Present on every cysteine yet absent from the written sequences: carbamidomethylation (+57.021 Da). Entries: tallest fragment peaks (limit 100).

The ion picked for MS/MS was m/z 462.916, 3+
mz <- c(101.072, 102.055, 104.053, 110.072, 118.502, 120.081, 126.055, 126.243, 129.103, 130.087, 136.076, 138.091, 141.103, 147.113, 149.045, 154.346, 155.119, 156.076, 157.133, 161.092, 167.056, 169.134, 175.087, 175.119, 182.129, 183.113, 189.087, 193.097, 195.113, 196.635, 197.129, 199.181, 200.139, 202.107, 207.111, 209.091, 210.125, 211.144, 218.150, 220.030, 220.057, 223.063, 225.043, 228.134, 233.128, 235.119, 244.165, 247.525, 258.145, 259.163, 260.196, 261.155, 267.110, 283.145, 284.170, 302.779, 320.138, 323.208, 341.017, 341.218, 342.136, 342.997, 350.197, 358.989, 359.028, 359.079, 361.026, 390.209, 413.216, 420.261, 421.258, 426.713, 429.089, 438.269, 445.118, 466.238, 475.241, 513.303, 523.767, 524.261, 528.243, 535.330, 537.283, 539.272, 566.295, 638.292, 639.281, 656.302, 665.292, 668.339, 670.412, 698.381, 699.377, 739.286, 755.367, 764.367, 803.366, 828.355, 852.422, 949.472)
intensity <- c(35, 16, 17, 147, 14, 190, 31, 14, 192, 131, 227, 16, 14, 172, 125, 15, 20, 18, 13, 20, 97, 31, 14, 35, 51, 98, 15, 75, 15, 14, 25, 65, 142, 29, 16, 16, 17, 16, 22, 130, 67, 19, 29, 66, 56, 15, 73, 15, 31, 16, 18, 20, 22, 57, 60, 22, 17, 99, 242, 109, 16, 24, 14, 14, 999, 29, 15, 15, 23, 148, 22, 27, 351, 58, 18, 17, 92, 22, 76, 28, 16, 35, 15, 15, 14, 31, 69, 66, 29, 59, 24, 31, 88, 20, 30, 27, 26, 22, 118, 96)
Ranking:
#1 QVLPPPVQDEHK [99%]
Mods: none; Formula: C62H99N17O19; Calculated monoisotopic mass: 1385.7303 Da; Intensity explained: 34%
Peaks accounted for:
y1: 147.113
y2: 284.170
y3: 413.216
y3^2+: 207.111
y4: 528.243
y5: 656.302
y6: 755.367
y7: 852.422
y7^2+: 426.713
y8: 949.472
y8^2+: 475.241
y9^2+: 523.767
b2: 228.134
b3: 341.218
b4: 438.269
b5: 535.330
y1-18: 129.103
y1-17: 130.087
y5-18: 638.292
y5-17: 639.281
y5-17^2+: 320.138
y8-18^2+: 466.238
b2-18: 210.125
b3-18: 323.208
b4-18: 420.261
a1: 101.072
a2: 200.139
imm E: 102.055
imm H: 110.072

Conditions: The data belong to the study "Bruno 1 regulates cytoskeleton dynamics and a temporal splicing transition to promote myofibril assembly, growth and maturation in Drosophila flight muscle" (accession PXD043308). This one is from Drosophila melanogaster. The sample: material: flight muscle. Digestion was done with trypsin. Fragmentation by HCD; spectra measured on Q Exactive HF.